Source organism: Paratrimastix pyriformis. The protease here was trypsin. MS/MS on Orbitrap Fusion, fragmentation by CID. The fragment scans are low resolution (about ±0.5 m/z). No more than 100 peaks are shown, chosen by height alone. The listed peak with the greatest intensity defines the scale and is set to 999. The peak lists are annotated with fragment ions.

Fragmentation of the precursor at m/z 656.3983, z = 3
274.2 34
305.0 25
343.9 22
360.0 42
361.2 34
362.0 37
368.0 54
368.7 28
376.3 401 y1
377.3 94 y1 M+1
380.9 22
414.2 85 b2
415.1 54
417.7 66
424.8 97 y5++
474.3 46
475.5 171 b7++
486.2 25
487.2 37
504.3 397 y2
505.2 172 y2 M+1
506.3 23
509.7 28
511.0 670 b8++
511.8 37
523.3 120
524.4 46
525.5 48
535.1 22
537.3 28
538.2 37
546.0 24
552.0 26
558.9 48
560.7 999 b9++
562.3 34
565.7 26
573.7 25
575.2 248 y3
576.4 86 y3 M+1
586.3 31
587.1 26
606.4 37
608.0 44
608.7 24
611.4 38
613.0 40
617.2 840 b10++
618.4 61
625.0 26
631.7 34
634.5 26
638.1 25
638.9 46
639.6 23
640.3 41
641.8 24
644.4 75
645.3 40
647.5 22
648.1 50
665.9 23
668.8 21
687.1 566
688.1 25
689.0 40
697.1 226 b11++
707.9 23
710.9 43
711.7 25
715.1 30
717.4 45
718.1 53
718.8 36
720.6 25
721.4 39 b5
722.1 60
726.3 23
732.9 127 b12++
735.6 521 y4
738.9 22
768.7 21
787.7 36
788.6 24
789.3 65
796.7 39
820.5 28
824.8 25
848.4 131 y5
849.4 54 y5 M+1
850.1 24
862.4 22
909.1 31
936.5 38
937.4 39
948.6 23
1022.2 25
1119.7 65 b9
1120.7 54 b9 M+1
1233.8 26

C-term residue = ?
The residue is lysine (K).

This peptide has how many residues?
14 residues long.

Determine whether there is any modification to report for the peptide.
Yes; a TMT 6/10/11-plex tag on the N-terminus, carbamidomethylation on C11 and a TMT 6/10/11-plex tag on K14.

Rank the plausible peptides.
[TMT6plex]-ALPPLLDAVLC[Carbamidomethyl]AQK[TMT6plex] [99%]

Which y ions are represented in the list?
y1, y2, y3, y4 and y5.